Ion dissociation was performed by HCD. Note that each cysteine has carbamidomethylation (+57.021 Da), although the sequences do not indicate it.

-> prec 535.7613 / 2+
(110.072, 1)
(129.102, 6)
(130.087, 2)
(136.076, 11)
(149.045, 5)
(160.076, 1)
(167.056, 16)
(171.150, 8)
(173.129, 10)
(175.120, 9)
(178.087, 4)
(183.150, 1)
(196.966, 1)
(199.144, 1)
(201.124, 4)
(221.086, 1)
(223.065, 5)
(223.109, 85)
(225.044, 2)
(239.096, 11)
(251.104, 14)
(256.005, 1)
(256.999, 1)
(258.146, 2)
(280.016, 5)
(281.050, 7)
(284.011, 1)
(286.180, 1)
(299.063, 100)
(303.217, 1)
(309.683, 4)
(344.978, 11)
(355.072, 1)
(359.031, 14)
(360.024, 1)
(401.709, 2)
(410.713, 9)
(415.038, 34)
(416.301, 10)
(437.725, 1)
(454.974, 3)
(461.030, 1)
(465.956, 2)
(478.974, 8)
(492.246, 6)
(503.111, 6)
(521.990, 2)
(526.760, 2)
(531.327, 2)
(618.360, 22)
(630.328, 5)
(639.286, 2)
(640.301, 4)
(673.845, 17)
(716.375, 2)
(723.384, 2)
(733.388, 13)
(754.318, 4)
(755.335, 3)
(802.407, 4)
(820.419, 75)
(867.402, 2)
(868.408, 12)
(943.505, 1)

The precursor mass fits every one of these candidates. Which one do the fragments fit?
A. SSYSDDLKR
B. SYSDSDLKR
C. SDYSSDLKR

B, that is, SYSDSDLKR. The b and y ion matches total 6 for A, 11 for B and 7 for C.

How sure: very high, 99%
Ions assigned: 175.120 = y1+ +R, 303.217 = y2+ +K, 416.301 = y3+ +L, 531.327 = y4+ +D, 618.360 = y5+ +S, 309.683 = y5++, 733.388 = y6+ +D, 820.419 = y7+ +S, 410.713 = y7++, 492.246 = y8++ +Y, 251.104 = b2+ +SY, 802.407 = y7-H2O+, 401.709 = y7-H2O++, 223.109 = a2+, 526.760 = precursor-H2O++, 136.076 = Y immonium